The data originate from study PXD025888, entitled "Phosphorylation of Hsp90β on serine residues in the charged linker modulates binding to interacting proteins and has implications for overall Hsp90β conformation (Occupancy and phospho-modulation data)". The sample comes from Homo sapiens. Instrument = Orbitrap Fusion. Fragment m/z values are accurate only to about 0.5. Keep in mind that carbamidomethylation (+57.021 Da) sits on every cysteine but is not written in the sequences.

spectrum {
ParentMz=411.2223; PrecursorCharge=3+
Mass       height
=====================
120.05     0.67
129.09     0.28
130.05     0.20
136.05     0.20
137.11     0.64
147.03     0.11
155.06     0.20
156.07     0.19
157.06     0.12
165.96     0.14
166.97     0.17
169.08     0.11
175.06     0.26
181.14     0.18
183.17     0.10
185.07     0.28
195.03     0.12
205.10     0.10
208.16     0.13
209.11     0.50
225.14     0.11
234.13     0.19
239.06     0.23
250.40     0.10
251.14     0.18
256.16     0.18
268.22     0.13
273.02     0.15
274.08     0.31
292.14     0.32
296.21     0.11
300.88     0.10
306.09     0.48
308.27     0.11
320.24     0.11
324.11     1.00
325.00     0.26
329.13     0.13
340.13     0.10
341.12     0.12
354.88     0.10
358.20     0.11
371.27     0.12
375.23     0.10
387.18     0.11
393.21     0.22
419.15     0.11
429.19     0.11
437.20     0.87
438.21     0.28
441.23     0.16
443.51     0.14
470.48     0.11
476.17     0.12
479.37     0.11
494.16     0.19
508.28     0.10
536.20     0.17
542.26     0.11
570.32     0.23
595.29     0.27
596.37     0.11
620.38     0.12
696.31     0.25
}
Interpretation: HADIVTTTTHK(+8)
P(correct): 99%
Modified residues: a heavy SILAC label on K11
Formula: C46[13C]6H86N14[15N]2O18
Matched intensity: 45%
Protein: Serine hydroxymethyltransferase, mitochondrial (SHMT2, P34897)
Taxon: Homo sapiens
Residues the ladder does not order: H1-A2
Matched peaks: 155.06 y1 | 292.14 y2 | 393.21 y3 | 494.16 y4 | 595.29 y5 | 696.31 y6 | 209.11 b2 | 324.11 b3 | 437.20 b4 | 536.20 b5 | 137.11 y1-H2O | 274.08 y2-H2O | 375.23 y3-H2O | 306.09 b3-H2O | 419.15 b4-H2O | 438.21 b4 isotope | 596.37 y5 isotope